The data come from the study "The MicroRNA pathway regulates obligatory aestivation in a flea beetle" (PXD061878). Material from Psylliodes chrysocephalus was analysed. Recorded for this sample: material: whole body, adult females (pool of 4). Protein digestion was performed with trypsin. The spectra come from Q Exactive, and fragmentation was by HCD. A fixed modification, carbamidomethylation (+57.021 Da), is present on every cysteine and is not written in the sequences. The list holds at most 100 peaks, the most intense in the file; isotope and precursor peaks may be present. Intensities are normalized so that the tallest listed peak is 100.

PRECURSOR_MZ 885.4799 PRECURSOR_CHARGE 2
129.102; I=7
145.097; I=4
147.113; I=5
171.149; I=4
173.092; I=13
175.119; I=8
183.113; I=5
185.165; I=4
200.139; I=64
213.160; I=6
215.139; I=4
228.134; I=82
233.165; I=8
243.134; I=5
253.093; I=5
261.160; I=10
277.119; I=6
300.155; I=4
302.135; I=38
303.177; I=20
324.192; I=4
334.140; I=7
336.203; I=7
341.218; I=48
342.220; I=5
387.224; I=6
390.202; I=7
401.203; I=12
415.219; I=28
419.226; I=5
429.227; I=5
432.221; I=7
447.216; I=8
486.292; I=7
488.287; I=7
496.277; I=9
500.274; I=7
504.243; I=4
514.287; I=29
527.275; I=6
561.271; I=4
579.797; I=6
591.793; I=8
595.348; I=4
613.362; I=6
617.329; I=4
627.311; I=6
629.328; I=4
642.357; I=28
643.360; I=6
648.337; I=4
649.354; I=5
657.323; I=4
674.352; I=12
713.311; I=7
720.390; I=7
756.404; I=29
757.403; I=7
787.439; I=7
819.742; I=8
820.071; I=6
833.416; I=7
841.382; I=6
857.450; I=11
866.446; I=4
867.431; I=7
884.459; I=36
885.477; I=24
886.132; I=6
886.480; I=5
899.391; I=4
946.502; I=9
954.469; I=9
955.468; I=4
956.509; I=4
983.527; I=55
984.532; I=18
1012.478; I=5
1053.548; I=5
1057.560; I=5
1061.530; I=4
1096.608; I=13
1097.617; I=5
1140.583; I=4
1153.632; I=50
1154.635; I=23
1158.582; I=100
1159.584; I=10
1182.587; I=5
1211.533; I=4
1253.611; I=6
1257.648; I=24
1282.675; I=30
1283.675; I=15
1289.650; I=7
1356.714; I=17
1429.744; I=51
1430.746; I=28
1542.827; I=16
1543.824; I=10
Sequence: NIIFEGIVQNPLEQR (very high)
PTMs: none
Elemental formula: C79H128N22O24
Theoretical neutral mass: 1768.9472 Da
Mass error: -1.1 ppm
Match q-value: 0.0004
Source protein: Serpin domain-containing protein (PSYICH_LOCUS4499, A0A9P0G8C3)
Position in protein: 880-894
Annotated peaks:
b2	228.134
a2	200.139
y8	983.527
y12	1429.744
y10	1153.632
b3	341.218
y11	1282.675
y6	756.404
y12 isotope	1430.746
y5	642.357
prec++	885.477
y10 isotope	1154.635
y2	303.177
y8 isotope	984.532
y13	1542.827
y11 isotope	1283.675
y9	1096.608
b6	674.352
y13 isotope	1543.824
internal-IF	261.160
y1	175.119
internal-IF-CO	233.165
y6 isotope	757.403
y3	432.221
b4	488.287
internal-FEG	334.140
internal-IFE	390.202
b7	787.439
y7-NH3	867.431
internal-IV	213.160
y5 isotope	643.360
internal-FE	277.119
internal-LE	243.134
b3 isotope	342.220
y9 isotope	1097.617
b6-NH3	657.323
b5	617.329
internal-LE-CO	215.139
internal-EGI	300.155
internal-IV-CO	185.165
y7-H2O	866.446
b3-NH3	324.192